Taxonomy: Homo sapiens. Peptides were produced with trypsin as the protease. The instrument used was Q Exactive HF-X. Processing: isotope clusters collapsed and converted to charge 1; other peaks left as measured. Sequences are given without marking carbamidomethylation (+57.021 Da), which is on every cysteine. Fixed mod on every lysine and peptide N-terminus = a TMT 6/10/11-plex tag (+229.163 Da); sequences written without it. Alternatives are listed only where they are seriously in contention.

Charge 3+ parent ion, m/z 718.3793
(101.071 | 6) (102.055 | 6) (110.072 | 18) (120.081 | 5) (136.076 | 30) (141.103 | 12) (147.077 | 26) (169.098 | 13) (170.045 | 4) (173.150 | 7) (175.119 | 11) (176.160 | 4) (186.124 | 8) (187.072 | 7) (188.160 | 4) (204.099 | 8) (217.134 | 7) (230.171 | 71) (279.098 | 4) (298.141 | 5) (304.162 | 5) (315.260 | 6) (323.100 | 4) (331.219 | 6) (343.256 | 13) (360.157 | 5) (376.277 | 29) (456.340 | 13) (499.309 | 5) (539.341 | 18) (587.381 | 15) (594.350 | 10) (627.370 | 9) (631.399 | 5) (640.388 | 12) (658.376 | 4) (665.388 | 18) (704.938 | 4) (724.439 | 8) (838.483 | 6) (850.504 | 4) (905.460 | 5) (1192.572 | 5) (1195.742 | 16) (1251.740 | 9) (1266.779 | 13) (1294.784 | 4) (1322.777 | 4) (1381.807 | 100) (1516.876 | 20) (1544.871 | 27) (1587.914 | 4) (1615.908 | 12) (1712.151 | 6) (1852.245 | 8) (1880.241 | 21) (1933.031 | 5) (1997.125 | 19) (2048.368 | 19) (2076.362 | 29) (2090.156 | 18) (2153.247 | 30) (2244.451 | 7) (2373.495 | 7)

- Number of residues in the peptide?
  Residues: 15.

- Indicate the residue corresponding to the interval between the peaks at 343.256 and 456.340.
  Gap: 113.084 | Match: leucine or isoleucine (L/I) | Residue mass: 113.084

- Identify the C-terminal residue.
  The residue is glutamine (Q).

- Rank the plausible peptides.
  LIMHNKADYAYNGGQ [0.99]

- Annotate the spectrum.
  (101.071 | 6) [imm(Q)] (102.055 | 6) [unknown] (110.072 | 18) [imm(H)] (120.081 | 5) [unknown] (136.076 | 30) [imm(Y)] (141.103 | 12) [unknown] (147.077 | 26) [y1] (169.098 | 13) [unknown] (170.045 | 4) [unknown] (173.150 | 7) [unknown] (175.119 | 11) [unknown] (176.160 | 4) [unknown] (186.124 | 8) [unknown] (187.072 | 7) [y2-NH3] (188.160 | 4) [unknown] (204.099 | 8) [y2] (217.134 | 7) [unknown] (230.171 | 71) [tag ion] (279.098 | 4) [unknown] (298.141 | 5) [unknown] (304.162 | 5) [unknown] (315.260 | 6) [a1] (323.100 | 4) [unknown] (331.219 | 6) [unknown] (343.256 | 13) [b1] (360.157 | 5) [unknown] (376.277 | 29) [unknown] (456.340 | 13) [b2] (499.309 | 5) [unknown] (539.341 | 18) [unknown] (587.381 | 15) [b3] (594.350 | 10) [unknown] (627.370 | 9) [unknown] (631.399 | 5) [unknown] (640.388 | 12) [unknown] (658.376 | 4) [internal-NKAD] (665.388 | 18) [unknown] (704.938 | 4) [unknown] (724.439 | 8) [b4] (838.483 | 6) [b5] (850.504 | 4) [unknown] (905.460 | 5) [unknown] (1192.572 | 5) [unknown] (1195.742 | 16) [b6] (1251.740 | 9) [unknown] (1266.779 | 13) [b7] (1294.784 | 4) [unknown] (1322.777 | 4) [unknown] (1381.807 | 100) [b8] (1516.876 | 20) [a9] (1544.871 | 27) [b9] (1587.914 | 4) [a10] (1615.908 | 12) [b10] (1712.151 | 6) [unknown] (1852.245 | 8) [unknown] (1880.241 | 21) [unknown] (1933.031 | 5) [unknown] (1997.125 | 19) [unknown] (2048.368 | 19) [unknown] (2076.362 | 29) [unknown] (2090.156 | 18) [unknown] (2153.247 | 30) [unknown] (2244.451 | 7) [unknown] (2373.495 | 7) [unknown]

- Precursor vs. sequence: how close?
  Against the calculated m/z of 718.3786, the error is +0.9 ppm.